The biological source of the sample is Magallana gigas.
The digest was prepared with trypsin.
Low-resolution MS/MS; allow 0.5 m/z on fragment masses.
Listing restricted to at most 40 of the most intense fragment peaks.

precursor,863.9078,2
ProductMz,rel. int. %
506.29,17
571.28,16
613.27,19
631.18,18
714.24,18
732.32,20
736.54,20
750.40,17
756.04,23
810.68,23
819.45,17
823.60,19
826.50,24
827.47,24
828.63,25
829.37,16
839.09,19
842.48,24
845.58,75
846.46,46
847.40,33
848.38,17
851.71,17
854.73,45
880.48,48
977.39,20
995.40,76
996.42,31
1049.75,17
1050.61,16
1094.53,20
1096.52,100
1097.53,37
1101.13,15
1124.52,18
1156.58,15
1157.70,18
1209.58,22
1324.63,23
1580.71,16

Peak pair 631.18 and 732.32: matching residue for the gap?
For a gap of 101.14, the match is threonine (T), with residue mass 101.05.

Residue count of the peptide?
Length: 16 residues.

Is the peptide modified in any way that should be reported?
No.

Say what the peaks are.
* 506.29 = y_4
* 613.27 = b_6-18
* 631.18 = b_6
* 714.24 = b_7-18
* 732.32 = b_7
* 736.54 = y_6
* 756.04 = y_14(2+)
* 823.60 = y_7
* 829.37 = b_8-18
* 854.73 = parent-18(2+)
* 880.48 = y_8
* 977.39 = y_9-18
* 995.40 = y_9
* 996.42 = y_9 iso1
* 1096.52 = y_10
* 1097.53 = y_10 iso1
* 1209.58 = y_11
* 1324.63 = y_12
* 1580.71 = b_15

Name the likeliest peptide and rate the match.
{"SEGEDLTDGSTEFVLK": 0.99}

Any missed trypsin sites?
Missed sites: 0.

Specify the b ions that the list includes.
b6, b7 and b15.

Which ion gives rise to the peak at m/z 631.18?
You are looking at b_6 at m/z 631.18, which corresponds to the first 6 residues (SEGEDL), charge 1+.

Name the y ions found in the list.
y4, y6, y7, y8, y9, y10, y11, y12 and y14.